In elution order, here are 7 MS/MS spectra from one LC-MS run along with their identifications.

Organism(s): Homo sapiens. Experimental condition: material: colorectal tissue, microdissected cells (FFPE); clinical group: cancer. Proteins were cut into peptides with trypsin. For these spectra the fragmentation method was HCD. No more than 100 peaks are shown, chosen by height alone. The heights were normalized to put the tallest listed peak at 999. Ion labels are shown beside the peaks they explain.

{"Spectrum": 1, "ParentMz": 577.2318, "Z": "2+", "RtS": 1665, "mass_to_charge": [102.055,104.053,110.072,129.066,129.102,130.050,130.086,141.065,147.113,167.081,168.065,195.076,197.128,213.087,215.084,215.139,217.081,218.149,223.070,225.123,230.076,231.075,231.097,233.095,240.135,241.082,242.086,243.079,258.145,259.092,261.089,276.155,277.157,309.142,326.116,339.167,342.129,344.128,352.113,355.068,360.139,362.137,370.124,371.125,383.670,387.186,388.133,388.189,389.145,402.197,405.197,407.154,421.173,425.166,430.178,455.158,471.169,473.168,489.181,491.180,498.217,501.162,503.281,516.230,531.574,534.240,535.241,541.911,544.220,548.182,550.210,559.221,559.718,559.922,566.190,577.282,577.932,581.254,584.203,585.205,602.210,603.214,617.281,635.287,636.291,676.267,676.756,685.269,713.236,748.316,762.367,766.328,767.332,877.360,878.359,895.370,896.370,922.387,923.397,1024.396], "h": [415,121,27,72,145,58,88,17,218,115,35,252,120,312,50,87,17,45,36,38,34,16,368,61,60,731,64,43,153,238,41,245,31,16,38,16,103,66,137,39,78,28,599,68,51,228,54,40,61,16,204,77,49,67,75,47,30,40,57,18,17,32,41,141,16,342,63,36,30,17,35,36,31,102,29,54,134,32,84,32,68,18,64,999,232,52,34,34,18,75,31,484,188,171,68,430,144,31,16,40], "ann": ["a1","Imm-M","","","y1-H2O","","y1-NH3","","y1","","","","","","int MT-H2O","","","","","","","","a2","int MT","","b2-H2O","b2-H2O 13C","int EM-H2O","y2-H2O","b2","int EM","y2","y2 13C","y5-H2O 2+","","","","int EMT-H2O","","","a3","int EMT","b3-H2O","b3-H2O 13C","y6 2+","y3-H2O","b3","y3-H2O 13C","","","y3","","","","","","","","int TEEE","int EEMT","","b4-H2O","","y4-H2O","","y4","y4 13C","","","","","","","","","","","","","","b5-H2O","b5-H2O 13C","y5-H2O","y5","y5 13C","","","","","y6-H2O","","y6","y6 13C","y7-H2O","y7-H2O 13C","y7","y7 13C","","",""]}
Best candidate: EEEMTEEEK
ID confidence: 0.99
Other possibilities: -
Theoretical neutral mass: 1152.4492 Da

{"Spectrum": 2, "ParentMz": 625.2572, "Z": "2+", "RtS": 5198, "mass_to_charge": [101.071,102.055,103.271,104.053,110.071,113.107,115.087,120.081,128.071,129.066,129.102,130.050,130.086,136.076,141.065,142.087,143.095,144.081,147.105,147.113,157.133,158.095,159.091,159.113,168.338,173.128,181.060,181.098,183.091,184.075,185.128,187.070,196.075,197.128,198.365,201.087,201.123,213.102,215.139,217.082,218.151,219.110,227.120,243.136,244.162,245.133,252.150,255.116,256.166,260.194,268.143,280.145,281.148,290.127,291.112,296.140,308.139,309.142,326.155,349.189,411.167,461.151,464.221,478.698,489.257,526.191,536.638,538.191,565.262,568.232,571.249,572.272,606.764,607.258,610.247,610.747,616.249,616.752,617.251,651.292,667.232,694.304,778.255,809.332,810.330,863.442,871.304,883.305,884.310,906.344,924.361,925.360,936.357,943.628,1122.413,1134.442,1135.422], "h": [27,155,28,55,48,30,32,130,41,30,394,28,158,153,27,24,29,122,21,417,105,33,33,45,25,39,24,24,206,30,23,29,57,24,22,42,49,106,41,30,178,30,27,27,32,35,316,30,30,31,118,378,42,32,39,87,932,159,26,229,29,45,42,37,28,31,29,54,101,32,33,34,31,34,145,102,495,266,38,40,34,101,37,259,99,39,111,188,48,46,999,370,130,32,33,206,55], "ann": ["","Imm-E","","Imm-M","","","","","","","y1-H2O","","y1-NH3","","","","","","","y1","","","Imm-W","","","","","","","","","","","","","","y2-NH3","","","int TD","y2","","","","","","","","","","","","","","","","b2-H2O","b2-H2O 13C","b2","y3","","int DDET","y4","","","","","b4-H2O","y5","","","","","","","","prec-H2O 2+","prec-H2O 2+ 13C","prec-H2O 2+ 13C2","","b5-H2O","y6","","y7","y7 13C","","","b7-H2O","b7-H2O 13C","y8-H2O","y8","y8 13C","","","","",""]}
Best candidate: (ac)-PWDDETDMAK
ID confidence: 0.99
Other possibilities: -
Theoretical neutral mass: 1248.4969 Da

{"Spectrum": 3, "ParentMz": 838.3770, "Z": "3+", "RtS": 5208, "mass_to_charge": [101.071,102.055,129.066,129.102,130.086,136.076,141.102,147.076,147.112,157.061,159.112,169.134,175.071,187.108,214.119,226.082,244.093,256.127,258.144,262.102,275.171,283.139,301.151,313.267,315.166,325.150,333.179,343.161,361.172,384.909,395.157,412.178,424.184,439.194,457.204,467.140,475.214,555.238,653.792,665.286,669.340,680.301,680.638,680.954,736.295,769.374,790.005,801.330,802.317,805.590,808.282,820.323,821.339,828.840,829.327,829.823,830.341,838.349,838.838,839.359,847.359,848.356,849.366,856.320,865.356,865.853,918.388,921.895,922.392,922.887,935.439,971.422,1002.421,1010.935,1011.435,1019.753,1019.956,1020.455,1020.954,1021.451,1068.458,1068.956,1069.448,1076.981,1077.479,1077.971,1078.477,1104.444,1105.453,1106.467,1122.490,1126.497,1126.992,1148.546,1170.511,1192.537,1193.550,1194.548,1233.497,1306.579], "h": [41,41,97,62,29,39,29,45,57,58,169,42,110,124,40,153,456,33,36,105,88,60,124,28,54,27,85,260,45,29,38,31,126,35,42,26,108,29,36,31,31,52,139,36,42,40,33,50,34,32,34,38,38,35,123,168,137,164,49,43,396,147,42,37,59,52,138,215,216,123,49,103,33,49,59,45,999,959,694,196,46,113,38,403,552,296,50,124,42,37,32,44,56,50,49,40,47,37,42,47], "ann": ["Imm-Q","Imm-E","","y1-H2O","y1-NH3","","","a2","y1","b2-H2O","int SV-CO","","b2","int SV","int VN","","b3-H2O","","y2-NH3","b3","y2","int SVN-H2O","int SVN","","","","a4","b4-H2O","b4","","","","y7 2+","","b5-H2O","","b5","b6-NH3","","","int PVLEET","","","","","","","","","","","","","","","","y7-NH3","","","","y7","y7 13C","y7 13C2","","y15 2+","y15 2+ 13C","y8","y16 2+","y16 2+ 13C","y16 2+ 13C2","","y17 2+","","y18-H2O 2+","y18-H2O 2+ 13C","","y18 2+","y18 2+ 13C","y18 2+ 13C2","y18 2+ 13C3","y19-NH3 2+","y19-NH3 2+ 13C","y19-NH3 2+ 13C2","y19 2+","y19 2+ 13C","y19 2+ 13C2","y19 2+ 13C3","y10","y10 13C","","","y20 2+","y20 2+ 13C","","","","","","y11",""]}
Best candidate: SSSVNPVLEETHEGEAPGC(cam)EEQK
ID confidence: 0.99
Other possibilities: -
Theoretical neutral mass: 2512.1024 Da

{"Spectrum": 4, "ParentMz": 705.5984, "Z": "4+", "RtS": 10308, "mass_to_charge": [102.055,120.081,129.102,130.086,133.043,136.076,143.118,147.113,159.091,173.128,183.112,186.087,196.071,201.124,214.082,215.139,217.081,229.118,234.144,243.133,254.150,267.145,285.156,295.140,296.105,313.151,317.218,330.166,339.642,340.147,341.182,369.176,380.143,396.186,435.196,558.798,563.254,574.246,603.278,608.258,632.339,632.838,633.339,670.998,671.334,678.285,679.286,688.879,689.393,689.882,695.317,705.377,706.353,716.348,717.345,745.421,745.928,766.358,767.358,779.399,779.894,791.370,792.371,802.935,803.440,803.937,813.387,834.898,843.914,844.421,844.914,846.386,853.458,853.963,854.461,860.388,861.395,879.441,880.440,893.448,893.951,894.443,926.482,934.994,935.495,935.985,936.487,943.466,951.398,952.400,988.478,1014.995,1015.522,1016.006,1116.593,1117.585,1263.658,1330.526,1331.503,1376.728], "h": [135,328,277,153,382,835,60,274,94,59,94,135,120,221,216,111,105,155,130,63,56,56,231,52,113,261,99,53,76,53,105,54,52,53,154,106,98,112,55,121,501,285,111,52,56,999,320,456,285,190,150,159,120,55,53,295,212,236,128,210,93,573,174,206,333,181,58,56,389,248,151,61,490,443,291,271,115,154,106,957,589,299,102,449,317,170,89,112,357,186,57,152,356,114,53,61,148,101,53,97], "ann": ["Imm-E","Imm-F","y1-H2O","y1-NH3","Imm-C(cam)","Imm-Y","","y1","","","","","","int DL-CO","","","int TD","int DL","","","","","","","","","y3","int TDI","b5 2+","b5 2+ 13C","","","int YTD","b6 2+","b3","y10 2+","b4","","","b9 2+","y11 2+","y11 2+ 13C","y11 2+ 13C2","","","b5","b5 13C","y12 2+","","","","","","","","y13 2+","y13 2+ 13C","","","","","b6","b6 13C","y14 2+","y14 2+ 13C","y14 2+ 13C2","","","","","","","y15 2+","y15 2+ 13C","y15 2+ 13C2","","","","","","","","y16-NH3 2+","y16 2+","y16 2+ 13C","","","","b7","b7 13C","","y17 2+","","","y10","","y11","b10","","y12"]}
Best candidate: RYDQDLC(cam)YTDILFTEQERGVGIK
ID confidence: 0.99
Other possibilities: -
Theoretical neutral mass: 2818.3596 Da

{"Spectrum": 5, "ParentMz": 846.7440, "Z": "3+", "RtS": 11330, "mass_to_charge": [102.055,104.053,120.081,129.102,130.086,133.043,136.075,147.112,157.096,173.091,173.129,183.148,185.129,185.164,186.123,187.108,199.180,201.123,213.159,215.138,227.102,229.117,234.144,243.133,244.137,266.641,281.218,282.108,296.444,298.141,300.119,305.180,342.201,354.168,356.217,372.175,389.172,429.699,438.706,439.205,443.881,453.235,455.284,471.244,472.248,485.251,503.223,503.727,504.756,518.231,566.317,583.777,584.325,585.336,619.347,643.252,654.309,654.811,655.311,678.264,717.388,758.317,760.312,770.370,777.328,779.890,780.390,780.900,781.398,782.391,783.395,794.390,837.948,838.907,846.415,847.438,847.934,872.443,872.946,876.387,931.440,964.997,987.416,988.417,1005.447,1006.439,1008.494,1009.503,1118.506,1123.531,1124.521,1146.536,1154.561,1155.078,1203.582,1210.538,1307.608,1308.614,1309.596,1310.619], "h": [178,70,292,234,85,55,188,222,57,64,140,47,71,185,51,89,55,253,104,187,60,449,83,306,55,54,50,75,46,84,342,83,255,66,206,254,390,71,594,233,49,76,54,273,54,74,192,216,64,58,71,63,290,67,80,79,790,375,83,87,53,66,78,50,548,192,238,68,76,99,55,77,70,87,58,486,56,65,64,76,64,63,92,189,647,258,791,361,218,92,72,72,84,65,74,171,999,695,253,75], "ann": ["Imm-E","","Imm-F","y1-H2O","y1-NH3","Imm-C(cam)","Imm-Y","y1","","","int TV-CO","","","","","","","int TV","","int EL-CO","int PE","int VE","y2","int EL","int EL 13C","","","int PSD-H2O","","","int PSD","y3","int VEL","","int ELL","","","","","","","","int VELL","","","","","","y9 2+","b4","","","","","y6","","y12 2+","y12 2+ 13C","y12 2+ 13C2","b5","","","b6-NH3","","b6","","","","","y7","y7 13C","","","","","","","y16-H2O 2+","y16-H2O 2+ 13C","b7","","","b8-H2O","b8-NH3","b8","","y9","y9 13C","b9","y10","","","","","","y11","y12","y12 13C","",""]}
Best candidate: QQNFC(cam)VVELLPSDPEYNTVASK
ID confidence: 0.99
Other possibilities: -
Theoretical neutral mass: 2537.2108 Da

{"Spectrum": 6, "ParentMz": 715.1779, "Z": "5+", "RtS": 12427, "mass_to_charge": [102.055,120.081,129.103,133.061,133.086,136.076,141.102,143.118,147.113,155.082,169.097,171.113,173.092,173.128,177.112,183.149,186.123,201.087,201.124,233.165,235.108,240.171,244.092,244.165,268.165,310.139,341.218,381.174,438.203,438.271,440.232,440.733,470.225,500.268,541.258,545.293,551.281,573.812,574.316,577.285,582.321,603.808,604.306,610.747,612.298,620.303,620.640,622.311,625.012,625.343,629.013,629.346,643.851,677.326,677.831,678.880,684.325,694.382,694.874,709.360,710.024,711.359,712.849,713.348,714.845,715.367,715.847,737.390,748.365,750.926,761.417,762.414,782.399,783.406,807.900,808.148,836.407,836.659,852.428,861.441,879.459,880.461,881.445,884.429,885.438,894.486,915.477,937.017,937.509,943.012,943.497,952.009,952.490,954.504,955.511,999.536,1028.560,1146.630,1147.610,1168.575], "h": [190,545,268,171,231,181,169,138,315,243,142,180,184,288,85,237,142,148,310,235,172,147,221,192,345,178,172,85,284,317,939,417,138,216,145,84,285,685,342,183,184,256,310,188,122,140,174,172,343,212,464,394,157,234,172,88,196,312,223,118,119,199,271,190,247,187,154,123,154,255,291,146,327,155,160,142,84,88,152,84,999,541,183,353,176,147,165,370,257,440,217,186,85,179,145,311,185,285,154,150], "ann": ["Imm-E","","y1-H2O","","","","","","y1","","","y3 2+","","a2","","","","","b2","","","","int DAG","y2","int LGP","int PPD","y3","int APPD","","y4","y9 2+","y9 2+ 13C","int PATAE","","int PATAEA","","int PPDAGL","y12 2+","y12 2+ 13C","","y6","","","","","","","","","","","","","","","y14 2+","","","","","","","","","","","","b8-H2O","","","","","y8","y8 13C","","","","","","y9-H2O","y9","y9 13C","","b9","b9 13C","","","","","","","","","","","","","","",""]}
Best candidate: TVLGPDTAEPATAEAAVAPPDAGLPLPGLPAEGSPPPK
ID confidence: 0.90
Other possibilities: -
Theoretical neutral mass: 3570.8457 Da

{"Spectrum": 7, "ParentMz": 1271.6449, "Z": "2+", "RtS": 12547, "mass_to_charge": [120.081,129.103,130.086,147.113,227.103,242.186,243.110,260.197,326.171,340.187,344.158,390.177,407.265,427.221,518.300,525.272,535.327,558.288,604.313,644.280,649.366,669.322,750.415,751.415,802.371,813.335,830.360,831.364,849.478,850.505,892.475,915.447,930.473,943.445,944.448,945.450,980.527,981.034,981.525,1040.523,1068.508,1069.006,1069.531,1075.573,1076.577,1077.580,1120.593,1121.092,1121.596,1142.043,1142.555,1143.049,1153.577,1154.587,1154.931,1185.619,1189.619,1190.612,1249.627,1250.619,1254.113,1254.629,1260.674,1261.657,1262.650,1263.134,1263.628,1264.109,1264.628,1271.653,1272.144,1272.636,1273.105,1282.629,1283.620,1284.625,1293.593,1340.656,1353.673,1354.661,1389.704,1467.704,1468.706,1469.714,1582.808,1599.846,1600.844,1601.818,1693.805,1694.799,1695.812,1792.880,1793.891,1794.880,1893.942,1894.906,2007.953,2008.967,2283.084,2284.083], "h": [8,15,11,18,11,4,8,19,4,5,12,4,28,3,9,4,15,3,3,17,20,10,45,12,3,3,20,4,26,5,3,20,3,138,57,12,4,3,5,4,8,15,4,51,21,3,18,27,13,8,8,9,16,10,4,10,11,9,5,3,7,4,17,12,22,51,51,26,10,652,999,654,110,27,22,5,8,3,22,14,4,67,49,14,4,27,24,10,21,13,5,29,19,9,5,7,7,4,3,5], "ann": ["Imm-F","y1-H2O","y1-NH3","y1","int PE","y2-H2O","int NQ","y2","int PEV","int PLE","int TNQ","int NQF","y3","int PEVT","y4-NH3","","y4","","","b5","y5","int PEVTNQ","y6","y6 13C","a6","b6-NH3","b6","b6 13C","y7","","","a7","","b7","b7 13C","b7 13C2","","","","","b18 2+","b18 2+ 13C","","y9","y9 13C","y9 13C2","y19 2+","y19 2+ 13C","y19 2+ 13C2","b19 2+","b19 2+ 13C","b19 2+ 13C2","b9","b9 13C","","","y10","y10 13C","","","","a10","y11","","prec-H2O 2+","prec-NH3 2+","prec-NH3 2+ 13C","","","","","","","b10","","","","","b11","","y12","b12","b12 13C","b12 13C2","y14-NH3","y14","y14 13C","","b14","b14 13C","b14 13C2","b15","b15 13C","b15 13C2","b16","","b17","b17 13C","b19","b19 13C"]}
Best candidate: (ac)-MEGQRWLPLEANPEVTNQFLK
ID confidence: 0.99
Other possibilities: -
Theoretical neutral mass: 2541.2686 Da